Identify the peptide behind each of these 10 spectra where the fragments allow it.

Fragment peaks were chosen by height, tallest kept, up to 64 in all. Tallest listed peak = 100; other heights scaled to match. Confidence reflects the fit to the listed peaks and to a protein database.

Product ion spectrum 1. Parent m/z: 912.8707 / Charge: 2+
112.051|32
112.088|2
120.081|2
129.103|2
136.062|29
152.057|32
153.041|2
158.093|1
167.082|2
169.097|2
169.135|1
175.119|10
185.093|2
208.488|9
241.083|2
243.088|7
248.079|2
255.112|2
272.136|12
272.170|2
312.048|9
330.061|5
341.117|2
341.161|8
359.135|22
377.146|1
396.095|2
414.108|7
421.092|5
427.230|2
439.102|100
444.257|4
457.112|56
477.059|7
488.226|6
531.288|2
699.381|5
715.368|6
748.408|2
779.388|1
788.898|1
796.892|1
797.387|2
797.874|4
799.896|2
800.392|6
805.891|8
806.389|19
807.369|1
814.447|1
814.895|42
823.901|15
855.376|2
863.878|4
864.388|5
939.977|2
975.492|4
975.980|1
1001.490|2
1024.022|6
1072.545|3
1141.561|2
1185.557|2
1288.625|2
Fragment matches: [(175.119, "y1 +R"), (444.257, "y4 +PTA"), (531.288, "y5 +S"), (699.381, "y7 +PA"), (272.136, "b2 +RD"), (158.093, "y1-17"), (427.230, "y4-17"), (1141.561, "y12-98"), (1288.625, "y13-98"), (255.112, "b2-17"), (341.161, "b3-98"), (488.226, "b4-98"), (863.878, "precursor-98^2+"), (112.088, "R-17 immonium"), (120.081, "F immonium")]
Top hit: RDS[Phospho]FAS[Phospho]STNPASPTAR (0.45); RDS[Phospho]FASS[Phospho]TNPASPTAR (0.25); RDS[Phospho]FASST[Phospho]NPASPTAR (0.20)
The site of the modification is ambiguous.

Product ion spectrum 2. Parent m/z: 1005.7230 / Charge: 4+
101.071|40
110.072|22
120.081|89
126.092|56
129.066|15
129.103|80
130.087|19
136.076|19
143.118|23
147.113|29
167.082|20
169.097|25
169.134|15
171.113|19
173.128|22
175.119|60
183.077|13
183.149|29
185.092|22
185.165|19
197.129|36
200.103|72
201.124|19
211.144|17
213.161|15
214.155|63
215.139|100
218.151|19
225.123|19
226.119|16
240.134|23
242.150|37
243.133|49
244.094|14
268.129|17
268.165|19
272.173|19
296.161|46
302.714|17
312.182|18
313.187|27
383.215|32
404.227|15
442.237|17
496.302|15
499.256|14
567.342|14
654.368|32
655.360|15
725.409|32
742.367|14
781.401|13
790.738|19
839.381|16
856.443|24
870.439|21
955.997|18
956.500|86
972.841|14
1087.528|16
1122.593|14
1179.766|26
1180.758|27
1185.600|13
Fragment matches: [(175.119, "y1 +R"), (312.182, "y2 +H"), (383.215, "y3 +A"), (496.302, "y4 +L"), (567.342, "y5 +A"), (654.368, "y6 +S"), (725.409, "y7 +A"), (856.443, "y8 +M"), (781.401, "y15^2+"), (243.133, "b2 +EI"), (442.237, "b4 +AQ"), (225.123, "b2-18"), (296.161, "b3-18"), (215.139, "a2"), (313.187, "int(IAQ)"), (499.256, "int(PTGDK)"), (101.071, "Q immonium"), (110.072, "H immonium"), (120.081, "F immonium")]
Top hit: EIAQPTGDKT[Phospho]AAQFSVSPSTFQSPISSSSFMASALAHR (0.25); EIAQPTGDKTAAQFSVS[Phospho]PSTFQSPISSSSFMASALAHR (0.25); EIAQPT[Phospho]GDKTAAQFSVSPSTFQSPISSSSFMASALAHR (0.20); EIAQPTGDKTAAQFSVSPSTFQS[Phospho]PISSSSFMASALAHR (0.10); another sequence or form (0.20)
The site of the modification is ambiguous.

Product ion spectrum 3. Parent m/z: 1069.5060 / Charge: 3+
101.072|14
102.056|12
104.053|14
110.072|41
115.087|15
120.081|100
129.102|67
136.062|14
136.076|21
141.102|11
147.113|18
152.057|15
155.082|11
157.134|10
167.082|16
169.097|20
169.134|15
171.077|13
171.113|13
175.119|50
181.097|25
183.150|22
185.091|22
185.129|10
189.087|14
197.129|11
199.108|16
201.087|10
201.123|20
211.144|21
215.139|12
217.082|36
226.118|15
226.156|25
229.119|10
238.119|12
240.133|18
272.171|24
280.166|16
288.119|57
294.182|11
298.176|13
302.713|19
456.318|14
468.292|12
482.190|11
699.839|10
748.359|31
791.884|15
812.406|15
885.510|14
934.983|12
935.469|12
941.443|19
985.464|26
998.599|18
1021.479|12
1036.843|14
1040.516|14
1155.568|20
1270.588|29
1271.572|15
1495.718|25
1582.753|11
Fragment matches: [(175.119, "y1 +R"), (812.406, "y7"), (941.443, "y8 +E"), (1040.516, "y9 +V"), (699.839, "y12^2+ +KDD"), (1495.718, "y13 +P"), (748.359, "y13^2+"), (1582.753, "y14 +S"), (791.884, "y14^2+"), (217.082, "b2 +SE"), (288.119, "b3 +A"), (985.464, "b10-98"), (189.087, "a2"), (1036.843, "precursor-98^3+"), (280.166, "int(PLS-18)"), (298.176, "int(PLS)"), (102.056, "E immonium"), (104.053, "M immonium"), (120.081, "F immonium")]
Top hit: SEAIASSRNS[Phospho]PLSMLSPKDDVETNFAFGR (0.55); SEAIAS[Phospho]SRNSPLSMLSPKDDVETNFAFGR (0.20); SEAIASS[Phospho]RNSPLSMLSPKDDVETNFAFGR (0.10); another sequence or form (0.15)
The site of the modification is ambiguous.

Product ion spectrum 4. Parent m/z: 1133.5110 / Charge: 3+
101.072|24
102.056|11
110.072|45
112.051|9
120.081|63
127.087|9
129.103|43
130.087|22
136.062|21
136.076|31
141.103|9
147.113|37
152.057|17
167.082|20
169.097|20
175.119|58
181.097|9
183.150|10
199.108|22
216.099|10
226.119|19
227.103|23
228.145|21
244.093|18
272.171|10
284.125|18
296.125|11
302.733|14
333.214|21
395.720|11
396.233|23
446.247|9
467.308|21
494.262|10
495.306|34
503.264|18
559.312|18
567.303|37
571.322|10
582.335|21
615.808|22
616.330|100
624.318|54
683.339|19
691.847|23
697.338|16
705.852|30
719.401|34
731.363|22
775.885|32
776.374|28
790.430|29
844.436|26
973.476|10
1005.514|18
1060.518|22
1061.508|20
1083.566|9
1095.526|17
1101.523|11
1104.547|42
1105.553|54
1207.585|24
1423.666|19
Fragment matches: [(147.113, "y1 +K"), (333.214, "y3 +SV"), (559.312, "y5 +PE"), (616.330, "y6 +G"), (731.363, "y7 +D"), (844.436, "y8 +L"), (973.476, "y9 +E"), (1060.518, "y10 +S"), (1207.585, "y11 +F"), (1423.666, "y13 +SE"), (228.145, "b2 +RA"), (396.233, "b4 +PA"), (495.306, "b5 +V"), (582.335, "b6 +S"), (719.401, "b7 +H"), (790.430, "b8 +A"), (395.720, "b8^2+"), (446.247, "b9^2+ +T"), (1005.514, "b10 +N"), (503.264, "b10^2+"), (567.303, "b11^2+ +Q"), (624.318, "b12^2+ +N"), (705.852, "b13^2+ +Y"), (129.103, "y1-18"), (130.087, "y1-17"), (494.262, "b10-18^2+"), (615.808, "b12-17^2+"), (697.338, "b13-17^2+"), (775.885, "b15-98^2+"), (467.308, "a5"), (141.103, "int(AP-28)"), (169.097, "int(AP)"), (181.097, "int(PT-18)"), (199.108, "int(PT)"), (216.099, "int(TN)"), (227.103, "int(PE)"), (284.125, "int(GPE)"), (101.072, "Q immonium"), (102.056, "E immonium"), (110.072, "H immonium"), (120.081, "F immonium"), (136.076, "Y immonium")]
Top hit: RAPAVSHATNQNYAS[Phospho]PTESEFSELDGPESVK (0.95)

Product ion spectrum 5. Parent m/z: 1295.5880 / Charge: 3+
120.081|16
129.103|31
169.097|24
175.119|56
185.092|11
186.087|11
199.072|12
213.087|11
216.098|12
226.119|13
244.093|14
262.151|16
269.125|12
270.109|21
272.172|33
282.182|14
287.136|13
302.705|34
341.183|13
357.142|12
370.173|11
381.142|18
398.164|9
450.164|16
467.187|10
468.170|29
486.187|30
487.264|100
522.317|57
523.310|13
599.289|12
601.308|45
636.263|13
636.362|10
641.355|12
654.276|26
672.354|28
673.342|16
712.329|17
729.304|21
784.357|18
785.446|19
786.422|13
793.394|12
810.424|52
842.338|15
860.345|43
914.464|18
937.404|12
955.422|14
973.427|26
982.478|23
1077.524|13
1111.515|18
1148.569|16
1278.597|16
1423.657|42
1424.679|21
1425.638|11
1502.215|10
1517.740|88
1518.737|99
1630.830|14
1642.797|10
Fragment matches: [(175.119, "y1 +R"), (522.317, "y4 +PHI"), (636.362, "y5 +N"), (810.424, "y7 +SS"), (982.478, "y9 +GD"), (1111.515, "y10 +E"), (1423.657, "y13 +PSQ"), (712.329, "y13^2+"), (186.087, "b2 +QG"), (287.136, "b3 +T"), (793.394, "y7-17"), (1278.597, "y25-18^2+"), (1502.215, "y30-98^2+"), (1642.797, "y33-98^2+"), (269.125, "b3-18"), (270.109, "b3-17"), (398.164, "b4-18"), (486.187, "b5-17"), (654.276, "b7-17"), (1425.638, "b15-98"), (282.182, "int(PAL)"), (341.183, "int(PDK)")]
Top hit: QGTESPALATSST[Phospho]PDKPASLAAGNEPSQEGDSSNPHIR (0.25); QGTESPALATSSTPDKPAS[Phospho]LAAGNEPSQEGDSSNPHIR (0.25); QGTESPALATSS[Phospho]TPDKPASLAAGNEPSQEGDSSNPHIR (0.15); QGTESPALATS[Phospho]STPDKPASLAAGNEPSQEGDSSNPHIR (0.15); another sequence or form (0.20)
The site of the modification is ambiguous.

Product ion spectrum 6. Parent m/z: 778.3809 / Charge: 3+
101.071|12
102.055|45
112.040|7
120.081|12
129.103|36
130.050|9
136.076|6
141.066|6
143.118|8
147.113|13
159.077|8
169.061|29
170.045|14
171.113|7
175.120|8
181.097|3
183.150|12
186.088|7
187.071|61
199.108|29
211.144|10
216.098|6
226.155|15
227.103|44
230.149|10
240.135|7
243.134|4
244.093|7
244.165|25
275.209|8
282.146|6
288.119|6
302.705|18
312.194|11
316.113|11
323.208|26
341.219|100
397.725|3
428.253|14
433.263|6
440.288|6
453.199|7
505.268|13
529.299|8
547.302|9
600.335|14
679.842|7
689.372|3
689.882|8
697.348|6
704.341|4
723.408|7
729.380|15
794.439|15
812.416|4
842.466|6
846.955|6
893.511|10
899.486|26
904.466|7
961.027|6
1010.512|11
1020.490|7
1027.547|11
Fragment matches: [(147.113, "y1 +K"), (244.165, "y2 +P"), (341.219, "y3 +P"), (171.113, "y3^2+"), (428.253, "y4 +S"), (529.299, "y5 +T"), (600.335, "y6 +A"), (729.380, "y7 +E"), (842.466, "y8 +L"), (899.486, "y9 +G"), (1027.547, "y10 +Q"), (130.050, "b1 +[Acetyl]-S"), (187.071, "b2 +G"), (316.113, "b3 +E"), (129.103, "y1-18"), (226.155, "y2-18"), (323.208, "y3-18"), (1010.512, "y10-17"), (505.268, "y10-18^2+"), (169.061, "b2-18"), (697.348, "b14-98^2+"), (904.466, "b18-98^2+"), (102.055, "a1"), (159.077, "a2"), (288.119, "a3"), (183.150, "int(PL-28)"), (186.088, "int(QG)"), (199.108, "int(EP-28)"), (211.144, "int(PL)"), (227.103, "int(EP)"), (230.149, "int(TK)"), (243.134, "int(LE)"), (282.146, "int(SPP)"), (312.194, "int(PLT)"), (440.288, "int(PLTK)"), (101.071, "Q immonium")]
Top hit: [Acetyl]-SGEPLTKVDS[Phospho]AVQGLEATSPPK (0.90); [Acetyl]-SGEPLT[Phospho]KVDSAVQGLEATSPPK (0.10)
The site of the modification is ambiguous.

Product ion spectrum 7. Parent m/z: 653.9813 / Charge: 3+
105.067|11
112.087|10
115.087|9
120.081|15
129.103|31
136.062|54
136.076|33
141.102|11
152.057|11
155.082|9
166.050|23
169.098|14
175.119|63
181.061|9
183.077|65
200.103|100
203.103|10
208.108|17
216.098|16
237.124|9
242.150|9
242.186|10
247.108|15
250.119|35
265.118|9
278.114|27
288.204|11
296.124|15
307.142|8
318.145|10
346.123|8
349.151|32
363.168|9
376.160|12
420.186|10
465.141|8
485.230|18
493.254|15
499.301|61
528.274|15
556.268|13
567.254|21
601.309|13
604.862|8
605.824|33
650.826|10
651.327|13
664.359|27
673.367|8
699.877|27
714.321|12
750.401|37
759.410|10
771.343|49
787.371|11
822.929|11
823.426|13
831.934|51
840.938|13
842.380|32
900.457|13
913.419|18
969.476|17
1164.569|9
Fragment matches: [(175.119, "y1 +R"), (288.204, "y2 +L"), (499.301, "y4 +PN"), (200.103, "b2 +AQ"), (363.168, "b3 +Y"), (664.359, "y13-98^2+"), (699.877, "y14-98^2+"), (750.401, "y15-98^2+"), (831.934, "y16-98^2+"), (183.077, "b2-17"), (771.343, "b15-17^2+"), (237.124, "int(YT-28)"), (247.108, "int(YT-18)"), (265.118, "int(YT)"), (112.087, "R-17 immonium"), (136.076, "Y immonium")]
Top hit: AQYTASTGSSLRAS[Phospho]PNLR (0.55); AQYTAS[Phospho]TGSSLRASPNLR (0.15); AQYTAST[Phospho]GSSLRASPNLR (0.10); AQYTASTGS[Phospho]SLRASPNLR (0.05); another sequence or form (0.15)
The site of the modification is ambiguous.

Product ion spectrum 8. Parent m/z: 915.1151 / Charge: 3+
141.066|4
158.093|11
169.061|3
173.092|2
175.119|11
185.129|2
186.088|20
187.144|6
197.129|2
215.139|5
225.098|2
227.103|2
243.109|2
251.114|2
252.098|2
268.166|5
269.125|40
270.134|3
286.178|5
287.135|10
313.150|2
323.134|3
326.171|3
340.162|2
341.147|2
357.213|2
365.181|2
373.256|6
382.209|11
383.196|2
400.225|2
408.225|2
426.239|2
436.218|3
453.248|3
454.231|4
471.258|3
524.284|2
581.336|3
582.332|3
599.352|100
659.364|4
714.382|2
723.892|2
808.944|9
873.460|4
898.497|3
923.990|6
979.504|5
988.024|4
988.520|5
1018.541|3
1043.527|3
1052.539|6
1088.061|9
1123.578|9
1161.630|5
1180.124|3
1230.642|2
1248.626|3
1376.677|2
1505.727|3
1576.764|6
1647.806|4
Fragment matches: [(175.119, "y1 +R"), (373.256, "y3 +VV"), (599.352, "y5 +PE"), (714.382, "y6 +D"), (898.497, "y8 +AI"), (186.088, "b2 +NA"), (287.135, "b3 +T"), (400.225, "b4 +L"), (471.258, "b5 +A"), (581.336, "y5-18"), (582.332, "y5-17"), (1161.630, "y11-98"), (659.364, "y12-98^2+"), (723.892, "y13-98^2+"), (808.944, "y15-98^2+"), (873.460, "y16-98^2+"), (923.990, "y17-98^2+"), (988.024, "y18-98^2+"), (1052.539, "y19-98^2+"), (1088.061, "y20-98^2+"), (1123.578, "y21-98^2+"), (1180.124, "y22-98^2+"), (1230.642, "y23-98^2+"), (169.061, "b2-17"), (269.125, "b3-18"), (382.209, "b4-18"), (383.196, "b4-17"), (453.248, "b5-18"), (454.231, "b5-17"), (524.284, "b6-18"), (158.093, "a2"), (173.092, "int(AT)"), (185.129, "int(LA)"), (187.144, "int(TL-28)"), (197.129, "int(TL-18)"), (215.139, "int(TL)"), (227.103, "int(PE)"), (268.166, "int(ATL-18)"), (286.178, "int(ATL)"), (326.171, "int(IDP)"), (357.213, "int(ATLA)"), (988.520, "y18-98^2+ isotope")]
Top hit: NATLAAEQTEGLERPPS[Phospho]AIDPEVVR (0.99)

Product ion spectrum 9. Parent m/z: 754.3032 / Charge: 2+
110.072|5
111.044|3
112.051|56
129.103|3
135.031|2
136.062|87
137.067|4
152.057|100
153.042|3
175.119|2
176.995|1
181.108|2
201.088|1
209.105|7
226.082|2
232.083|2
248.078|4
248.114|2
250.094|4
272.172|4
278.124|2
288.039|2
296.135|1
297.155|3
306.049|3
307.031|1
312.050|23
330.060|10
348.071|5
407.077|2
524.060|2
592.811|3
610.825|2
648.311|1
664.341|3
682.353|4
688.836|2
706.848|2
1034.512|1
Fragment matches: [(175.119, "y1 +R"), (272.172, "y2 +P"), (209.105, "b2 +HA"), (664.341, "y6-98"), (1034.512, "y10-98"), (278.124, "b3-98"), (648.311, "b7-98"), (181.108, "a2"), (110.072, "H immonium")]
Top hit: HAS[Phospho]PTATPPES[Phospho]PR (0.40); HAS[Phospho]PTAT[Phospho]PPESPR (0.20); HASPTAT[Phospho]PPES[Phospho]PR (0.20); HASPT[Phospho]ATPPES[Phospho]PR (0.05); another sequence or form (0.15)
The site of the modification is ambiguous.

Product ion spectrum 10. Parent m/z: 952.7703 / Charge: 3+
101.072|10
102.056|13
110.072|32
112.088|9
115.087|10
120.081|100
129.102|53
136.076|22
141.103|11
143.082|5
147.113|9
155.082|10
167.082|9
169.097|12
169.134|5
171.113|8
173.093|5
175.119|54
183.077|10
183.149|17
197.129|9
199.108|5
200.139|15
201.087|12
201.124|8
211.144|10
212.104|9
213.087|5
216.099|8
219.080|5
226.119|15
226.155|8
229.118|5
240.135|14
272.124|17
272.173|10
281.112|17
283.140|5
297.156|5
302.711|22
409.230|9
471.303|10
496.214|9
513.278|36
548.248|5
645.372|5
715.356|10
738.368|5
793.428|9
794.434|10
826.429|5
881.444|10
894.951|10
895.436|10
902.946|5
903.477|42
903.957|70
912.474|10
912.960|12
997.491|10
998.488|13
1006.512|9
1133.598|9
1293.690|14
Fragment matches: [(175.119, "y1 +R"), (471.303, "y4 +PAK"), (173.093, "b2 +TA"), (496.214, "b5 +GHE"), (155.082, "b2-18"), (212.104, "b3-18"), (101.072, "Q immonium"), (102.056, "E immonium"), (110.072, "H immonium"), (112.088, "R-17 immonium")]
Top hit: TAGHETLIAGMQDKPSTT[Phospho]PTTS[Phospho]PAKR (0.10); TAGHETLIAGMQDKPS[Phospho]TT[Phospho]PTTSPAKR (0.10); TAGHETLIAGMQDKPS[Phospho]TTPTTS[Phospho]PAKR (0.05); another sequence or form (0.75)
The site of the modification is ambiguous.

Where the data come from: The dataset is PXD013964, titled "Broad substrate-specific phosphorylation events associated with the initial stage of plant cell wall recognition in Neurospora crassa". The sample was taken from Neurospora crassa. The digestion used trypsin. Source instrument: Q Exactive.